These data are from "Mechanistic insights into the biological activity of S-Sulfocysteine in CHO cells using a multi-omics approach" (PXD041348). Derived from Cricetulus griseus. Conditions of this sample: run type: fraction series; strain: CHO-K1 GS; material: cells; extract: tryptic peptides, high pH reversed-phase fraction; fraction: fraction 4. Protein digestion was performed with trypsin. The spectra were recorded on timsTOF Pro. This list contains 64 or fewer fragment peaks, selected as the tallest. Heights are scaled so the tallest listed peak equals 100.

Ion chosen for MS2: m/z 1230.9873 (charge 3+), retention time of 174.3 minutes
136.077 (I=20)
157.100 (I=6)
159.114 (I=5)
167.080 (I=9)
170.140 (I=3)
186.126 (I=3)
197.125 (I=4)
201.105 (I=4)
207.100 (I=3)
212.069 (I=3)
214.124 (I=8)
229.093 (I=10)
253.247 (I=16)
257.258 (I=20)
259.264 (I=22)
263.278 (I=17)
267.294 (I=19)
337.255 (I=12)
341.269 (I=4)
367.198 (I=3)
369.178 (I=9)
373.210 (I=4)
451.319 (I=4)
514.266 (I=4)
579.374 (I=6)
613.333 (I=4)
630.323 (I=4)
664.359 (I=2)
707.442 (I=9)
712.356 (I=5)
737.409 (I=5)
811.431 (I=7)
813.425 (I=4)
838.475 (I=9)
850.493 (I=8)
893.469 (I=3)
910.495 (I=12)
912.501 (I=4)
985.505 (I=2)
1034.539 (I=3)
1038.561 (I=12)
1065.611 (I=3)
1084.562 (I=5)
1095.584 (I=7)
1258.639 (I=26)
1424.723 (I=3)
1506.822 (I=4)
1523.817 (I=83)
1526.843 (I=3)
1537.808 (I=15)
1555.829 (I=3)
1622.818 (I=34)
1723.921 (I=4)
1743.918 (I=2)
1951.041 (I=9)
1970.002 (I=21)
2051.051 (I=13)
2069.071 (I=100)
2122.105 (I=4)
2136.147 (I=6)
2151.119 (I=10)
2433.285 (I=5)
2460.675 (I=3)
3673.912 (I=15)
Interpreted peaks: 136.08 (imm. Y) | 229.09 (int. NN) | 451.32 (y1) | 579.37 (y2) | 664.36 (y8^2+) | 707.44 (y3) | 737.41 (b4) | 838.48 (y4) | 850.49 (b5) | 1038.56 (b7) | 1065.61 (y6) | 1095.58 (b8) | 1258.64 (b9) | 1424.72 (b11-H2O) | 1506.82 (y10-NH3) | 1523.82 (y10) | 1537.81 (b12-H2O) | 1555.83 (b12) | 1723.92 (b14-H2O) | 1970.00 (b16) | 2051.05 (b17-H2O) | 2069.07 (b17) | 2136.15 (y16) | 2151.12 (b18-NH3) | 2433.29 (y19)
Ranking:
#1 (+304.21)-FDGILGMGYPSISVNNVVPVFDNLMQQK(+304.21) (confidence 0.99)
Molecular formula: C155[13C]14H266N36[15N]4O47S2
Monoisotopic mass: 3689.9447 Da
Mass error: -1.2 ppm
Matched intensity: 56%
Backbone bonds with an ion: 15 of 27
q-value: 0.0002
Protein match: Cathepsin D (Ctsd, G3I4W7)
Species: Cricetulus griseus
Observed mass: 3689.940 Da
Residues the ladder does not order: F1-I4, G6-M7, P10-I12, S13-N16, P19-V20, F21-D22, N23-L24